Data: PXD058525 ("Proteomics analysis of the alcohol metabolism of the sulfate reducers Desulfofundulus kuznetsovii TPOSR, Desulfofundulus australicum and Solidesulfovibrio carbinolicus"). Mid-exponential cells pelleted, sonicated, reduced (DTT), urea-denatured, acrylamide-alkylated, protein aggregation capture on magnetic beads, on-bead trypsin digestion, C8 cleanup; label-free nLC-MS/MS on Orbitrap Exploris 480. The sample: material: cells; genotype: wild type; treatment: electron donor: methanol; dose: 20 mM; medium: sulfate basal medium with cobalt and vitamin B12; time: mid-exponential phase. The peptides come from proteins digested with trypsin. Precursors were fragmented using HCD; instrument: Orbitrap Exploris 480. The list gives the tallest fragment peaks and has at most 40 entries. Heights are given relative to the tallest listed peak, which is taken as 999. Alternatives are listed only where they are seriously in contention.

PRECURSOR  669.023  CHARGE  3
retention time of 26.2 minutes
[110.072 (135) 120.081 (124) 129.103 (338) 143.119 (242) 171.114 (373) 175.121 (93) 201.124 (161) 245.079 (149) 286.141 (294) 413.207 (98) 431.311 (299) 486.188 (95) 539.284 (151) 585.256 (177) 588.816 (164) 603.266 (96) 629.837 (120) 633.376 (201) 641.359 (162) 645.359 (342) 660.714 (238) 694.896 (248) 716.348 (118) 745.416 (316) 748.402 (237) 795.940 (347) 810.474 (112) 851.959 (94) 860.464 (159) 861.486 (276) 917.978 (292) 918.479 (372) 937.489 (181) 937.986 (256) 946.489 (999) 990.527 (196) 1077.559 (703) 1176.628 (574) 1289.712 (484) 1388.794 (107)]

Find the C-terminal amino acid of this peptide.
K, lysine.

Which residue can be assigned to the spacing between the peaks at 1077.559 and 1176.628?
They sit 99.069 apart, and that matches valine (V) (residue mass 99.068).

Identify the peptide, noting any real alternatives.
IGDETTVIVSEIDSDKRK, 99%

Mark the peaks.
129.103 (y1-H2O), 143.119 (a2), 171.114 (b2), 201.124 (internal TV), 245.079 (internal DE), 286.141 (b3), 431.311 (y3), 539.284 (y9++), 588.816 (y10++), 633.376 (y5), 645.359 (y11++), 694.896 (y12++), 716.348 (b7), 745.416 (y13++), 748.402 (y6), 795.940 (y14++), 860.464 (y15++), 861.486 (y7), 917.978 (y16++), 918.479 (y16++ 13C), 937.489 (y17-H2O++), 937.986 (y17-H2O++ 13C), 946.489 (y17++), 990.527 (y8), 1077.559 (y9), 1176.628 (y10), 1289.712 (y11)

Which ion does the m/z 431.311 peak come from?
The peak at m/z 431.311 comes from y3, that is, the last 3 residues (KRK), charge 1+.